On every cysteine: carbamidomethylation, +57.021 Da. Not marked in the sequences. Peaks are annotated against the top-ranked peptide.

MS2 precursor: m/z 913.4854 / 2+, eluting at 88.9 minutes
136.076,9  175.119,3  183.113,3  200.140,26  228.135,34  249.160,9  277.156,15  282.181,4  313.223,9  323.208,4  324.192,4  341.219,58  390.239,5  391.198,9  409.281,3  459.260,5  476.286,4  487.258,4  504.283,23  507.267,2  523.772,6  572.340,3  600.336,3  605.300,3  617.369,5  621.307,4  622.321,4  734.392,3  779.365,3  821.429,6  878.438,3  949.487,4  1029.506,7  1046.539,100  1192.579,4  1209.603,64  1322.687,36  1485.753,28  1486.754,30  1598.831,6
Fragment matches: 175.119 y1 +R, 507.267 y4 +FAN, 621.307 y5 +N, 734.392 y6 +L, 821.429 y7 +S, 949.487 y8 +Q, 1046.539 y9 +P, 523.772 y9²⁺, 1209.603 y10 +Y, 605.300 y10²⁺, 1322.687 y11 +I, 1485.753 y12 +Y, 1598.831 y13 +L, 228.135 b2 +NL, 341.219 b3 +L, 504.283 b4 +Y, 617.369 b5 +I, 1029.506 y9-NH3, 1192.579 y10-NH3, 323.208 b3-H2O, 324.192 b3-NH3, 487.258 b4-NH3, 600.336 b5-NH3, 200.140 a2, 313.223 a3, 476.286 a4, 249.160 internal LY-CO, 277.156 internal LY, 390.239 internal LLY, 136.076 Imm-Y, 1486.754 y12 iso1
Peptide call: NLLYIYPQSLNFANR
Conf.: 0.99
Modifications: none
Chemical formula: C85H128N22O23
Monoisotopic mass: 1824.9523 Da
Explained intensity: 94%
Cleavages seen: 11 of 14
Species: Homo sapiens

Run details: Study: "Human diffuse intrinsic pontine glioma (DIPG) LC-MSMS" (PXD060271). Sample species: Homo sapiens. Sample details: material: cells; extract: anti-Flag immunoprecipitation. Cleaved with trypsin. These are HCD spectra acquired on Q Exactive HF.